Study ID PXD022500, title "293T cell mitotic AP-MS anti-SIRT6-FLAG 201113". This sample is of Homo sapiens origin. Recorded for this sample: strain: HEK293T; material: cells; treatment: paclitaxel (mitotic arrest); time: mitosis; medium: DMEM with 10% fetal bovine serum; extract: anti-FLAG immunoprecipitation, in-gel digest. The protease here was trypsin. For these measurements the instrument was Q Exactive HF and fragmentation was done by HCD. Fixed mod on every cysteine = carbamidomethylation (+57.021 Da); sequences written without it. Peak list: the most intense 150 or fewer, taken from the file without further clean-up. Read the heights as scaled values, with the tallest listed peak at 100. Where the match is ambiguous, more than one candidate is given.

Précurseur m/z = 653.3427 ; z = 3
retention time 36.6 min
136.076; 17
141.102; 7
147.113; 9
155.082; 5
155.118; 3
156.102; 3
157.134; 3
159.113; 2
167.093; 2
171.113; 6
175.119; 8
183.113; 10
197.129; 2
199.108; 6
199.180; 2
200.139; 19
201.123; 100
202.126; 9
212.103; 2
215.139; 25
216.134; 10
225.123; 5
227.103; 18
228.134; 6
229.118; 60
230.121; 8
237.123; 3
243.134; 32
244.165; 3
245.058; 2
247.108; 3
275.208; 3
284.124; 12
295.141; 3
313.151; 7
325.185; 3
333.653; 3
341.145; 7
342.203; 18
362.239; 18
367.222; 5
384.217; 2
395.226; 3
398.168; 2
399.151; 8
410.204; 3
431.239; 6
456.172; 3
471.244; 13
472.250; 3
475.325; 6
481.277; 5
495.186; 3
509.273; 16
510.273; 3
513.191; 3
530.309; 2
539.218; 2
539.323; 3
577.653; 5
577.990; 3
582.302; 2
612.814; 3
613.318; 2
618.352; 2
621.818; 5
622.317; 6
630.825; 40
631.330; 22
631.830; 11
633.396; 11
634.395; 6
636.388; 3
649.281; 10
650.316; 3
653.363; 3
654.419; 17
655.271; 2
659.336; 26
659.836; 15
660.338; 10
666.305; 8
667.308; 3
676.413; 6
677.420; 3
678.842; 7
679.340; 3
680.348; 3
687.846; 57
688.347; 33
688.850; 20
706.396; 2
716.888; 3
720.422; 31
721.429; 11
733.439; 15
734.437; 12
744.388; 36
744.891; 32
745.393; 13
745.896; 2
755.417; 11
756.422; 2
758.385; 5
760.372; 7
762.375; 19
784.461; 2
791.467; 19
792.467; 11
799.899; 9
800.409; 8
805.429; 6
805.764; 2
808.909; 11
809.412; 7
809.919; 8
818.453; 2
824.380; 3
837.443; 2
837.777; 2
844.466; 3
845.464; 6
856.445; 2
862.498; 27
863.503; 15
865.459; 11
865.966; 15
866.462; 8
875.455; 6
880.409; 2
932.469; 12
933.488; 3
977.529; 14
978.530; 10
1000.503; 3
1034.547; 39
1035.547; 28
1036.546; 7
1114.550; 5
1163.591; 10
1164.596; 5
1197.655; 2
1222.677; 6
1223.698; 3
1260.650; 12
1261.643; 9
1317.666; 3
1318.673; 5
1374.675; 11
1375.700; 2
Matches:
1) DILELGGPEGDAASGTISKK: 99%
Formula: C83H140N22O32 | Error: +3.0 ppm | Intensity explained: 74% | Backbone bonds with an ion: 17 of 19 | Residues whose order the peaks leave open: D1-I2, G15-T16
Peak identities: 147.113 y1 +K | 275.208 y2 +K | 362.239 y3 +S | 475.325 y4 +I | 633.396 y6 +GT | 720.422 y7 +S | 791.467 y8 +A | 862.498 y9 +A | 977.529 y10 +D | 1034.547 y11 +G | 1163.591 y12 +E | 582.302 y12²⁺ | 1260.650 y13 +P | 630.825 y13²⁺ | 1317.666 y14 +G | 659.336 y14²⁺ | 1374.675 y15 +G | 687.846 y15²⁺ | 744.388 y16²⁺ +L | 808.909 y17²⁺ +E | 865.459 y18²⁺ +L | 229.118 b2 +DI | 342.203 b3 +L | 471.244 b4 +E | 845.464 y9-NH3 | 621.818 y13-H2O²⁺ | 622.317 y13-NH3²⁺ | 678.842 y15-H2O²⁺ | 799.899 y17-H2O²⁺ | 856.445 y18-H2O²⁺ | 201.123 a2 | 155.082 internal-GP | 171.113 internal-LG | 197.129 internal-TI-H2O | 199.108 internal-PE-CO | 212.103 internal-GGP | 215.139 internal-TI | 216.134 internal-SK | 225.123 internal-LE-H2O | 227.103 internal-PE | 228.134 internal-LGG | 243.134 internal-LE | 284.124 internal-GPE | 325.185 internal-LGGP | 341.145 internal-GGPE | 399.151 internal-PEGD | 202.126 a2 13C | 230.121 b2 13C | 472.250 b4 13C | 631.330 y13²⁺ 13C | 631.830 y13²⁺ 13C2 | 634.395 y6 13C | 659.836 y14²⁺ 13C | 660.338 y14²⁺ 13C2 | 679.340 y15-H2O²⁺ 13C | 688.347 y15²⁺ 13C | 688.850 y15²⁺ 13C2 | 721.429 y7 13C | 744.891 y16²⁺ 13C | 745.393 y16²⁺ 13C2 | 745.896 y16²⁺ 13C3 | 792.467 y8 13C | 809.412 y17²⁺ 13C | 809.919 y17²⁺ 13C2 | 863.503 y9 13C | 865.966 y18²⁺ 13C | 866.462 y18²⁺ 13C2 | 978.530 y10 13C | 1035.547 y11 13C | 1036.546 y11 13C2 | 1164.596 y12 13C | 1261.643 y13 13C